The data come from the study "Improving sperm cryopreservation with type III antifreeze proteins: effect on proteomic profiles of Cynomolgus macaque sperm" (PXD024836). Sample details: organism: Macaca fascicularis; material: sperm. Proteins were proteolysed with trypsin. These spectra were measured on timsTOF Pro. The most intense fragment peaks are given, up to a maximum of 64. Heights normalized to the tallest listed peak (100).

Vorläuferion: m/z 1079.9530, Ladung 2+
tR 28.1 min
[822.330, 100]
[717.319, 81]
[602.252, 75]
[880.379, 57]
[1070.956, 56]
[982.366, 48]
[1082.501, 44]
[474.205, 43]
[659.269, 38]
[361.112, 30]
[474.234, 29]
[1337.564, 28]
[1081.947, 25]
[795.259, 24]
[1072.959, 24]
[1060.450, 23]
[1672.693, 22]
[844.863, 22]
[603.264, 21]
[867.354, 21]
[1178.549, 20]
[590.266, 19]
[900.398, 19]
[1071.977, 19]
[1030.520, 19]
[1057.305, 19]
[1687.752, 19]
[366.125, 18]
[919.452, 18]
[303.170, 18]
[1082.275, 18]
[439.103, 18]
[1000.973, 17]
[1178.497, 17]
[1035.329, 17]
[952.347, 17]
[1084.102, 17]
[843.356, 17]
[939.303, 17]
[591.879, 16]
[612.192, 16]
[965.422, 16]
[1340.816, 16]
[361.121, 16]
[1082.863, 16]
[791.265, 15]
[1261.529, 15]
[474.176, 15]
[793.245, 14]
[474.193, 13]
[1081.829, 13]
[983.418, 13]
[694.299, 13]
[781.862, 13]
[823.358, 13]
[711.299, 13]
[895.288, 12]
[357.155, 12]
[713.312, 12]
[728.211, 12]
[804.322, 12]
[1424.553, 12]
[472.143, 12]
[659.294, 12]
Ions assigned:
| m/z | ion |
|---|---|
| 303.17 | y2+ |
| 474.23 | y4+ |
| 717.32 | y6+ |
| 880.38 | y7+ |
| 1337.56 | y11+ |
| 843.36 | y14++ |
| 361.12 | b3+ |
| 474.21 | b4+ |
| 602.25 | b5+ |
| 659.29 | b6+ |
| 822.33 | b7+ |
| 982.37 | b8+ |
| 1178.50 | b10+ |
| 804.32 | b7-H2O+ |
| 1261.53 | b11-H2O+ |
| 1424.55 | b12-H2O+ |
| 1070.96 | precursor-H2O++ |
| 357.16 | int C[+57.0215]PV |
Likeliest peptide: C[+57.0215]AELQGYC[+57.0215]PVTYQDGNQR
Estimated probability: 99%
Modifications: carbamidomethylation on C1 and carbamidomethylation on C8 | Error: -13.6 ppm | Share of listed intensity explained: 43% | Bonds covered: 11 of 17 | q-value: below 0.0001 | Precursor neutral mass: 2157.891 Da | Order taken from the database: C1-E3, P9-V10, Q13-D14, G15-N16, Q17-R18